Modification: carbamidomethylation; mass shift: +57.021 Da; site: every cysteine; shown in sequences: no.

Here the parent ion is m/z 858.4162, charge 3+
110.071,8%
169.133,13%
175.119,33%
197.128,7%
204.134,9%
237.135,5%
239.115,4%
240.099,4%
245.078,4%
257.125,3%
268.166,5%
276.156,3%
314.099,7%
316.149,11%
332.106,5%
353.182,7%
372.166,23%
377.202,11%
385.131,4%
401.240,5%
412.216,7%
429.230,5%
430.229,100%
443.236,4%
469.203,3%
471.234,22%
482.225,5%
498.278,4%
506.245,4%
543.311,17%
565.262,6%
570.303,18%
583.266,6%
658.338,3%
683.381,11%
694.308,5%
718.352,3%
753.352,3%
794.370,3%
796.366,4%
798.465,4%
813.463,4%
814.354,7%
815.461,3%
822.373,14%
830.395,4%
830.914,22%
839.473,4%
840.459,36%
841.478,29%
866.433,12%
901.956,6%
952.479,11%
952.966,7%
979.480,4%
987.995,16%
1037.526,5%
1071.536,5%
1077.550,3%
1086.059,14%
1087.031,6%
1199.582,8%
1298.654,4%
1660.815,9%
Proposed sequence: EDSAPVATAAPAGHVQQQQQQQQR
ID confidence: 0.99
Modifications: none
Molecular formula: C105H169N37O39
Error: -4.3 ppm
Explained intensity: 30%
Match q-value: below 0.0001
Protein match: Protein phosphatase 1 regulatory subunit 14 (PPP1R14C, Q0VCI8)
Location: 45-68
Taxon: Bos taurus
Annotated peaks:
110.071,8% [imm. H]
169.133,13% [?]
175.119,33% [y1]
197.128,7% [?]
204.134,9% [?]
237.135,5% [?]
239.115,4% [?]
240.099,4% [?]
245.078,4% [b2]
257.125,3% [?]
268.166,5% [APV internal]
276.156,3% [?]
314.099,7% [b3-H2O]
316.149,11% [?]
332.106,5% [b3]
353.182,7% [?]
372.166,23% [?]
377.202,11% [?]
385.131,4% [b4-H2O]
401.240,5% [?]
412.216,7% [?]
429.230,5% [?]
430.229,100% [?]
443.236,4% [?]
469.203,3% [?]
471.234,22% [?]
482.225,5% [?]
498.278,4% [?]
506.245,4% [?]
543.311,17% [?]
565.262,6% [?]
570.303,18% [?]
583.266,6% [?]
658.338,3% [?]
683.381,11% [?]
694.308,5% [?]
718.352,3% [y11^2+]
753.352,3% [b8-H2O]
794.370,3% [?]
796.366,4% [?]
798.465,4% [?]
813.463,4% [?]
814.354,7% [?]
815.461,3% [?]
822.373,14% [?]
830.395,4% [?]
830.914,22% [y14^2+]
839.473,4% [?]
840.459,36% [?]
841.478,29% [?]
866.433,12% [y15^2+]
901.956,6% [y16^2+]
952.479,11% [y17^2+]
952.966,7% [?]
979.480,4% [y18-NH3^2+]
987.995,16% [y18^2+]
1037.526,5% [y19^2+]
1071.536,5% [y8]
1077.550,3% [y20-NH3^2+]
1086.059,14% [y20^2+]
1087.031,6% [?]
1199.582,8% [y9]
1298.654,4% [y10]
1660.815,9% [y14]

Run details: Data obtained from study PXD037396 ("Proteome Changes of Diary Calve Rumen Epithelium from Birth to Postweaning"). The analysed material came from Bos taurus. The sample: strain: Holstein; material: rumen epithelium. The enzyme used for digestion was trypsin. Setup: Q Exactive HF, HCD.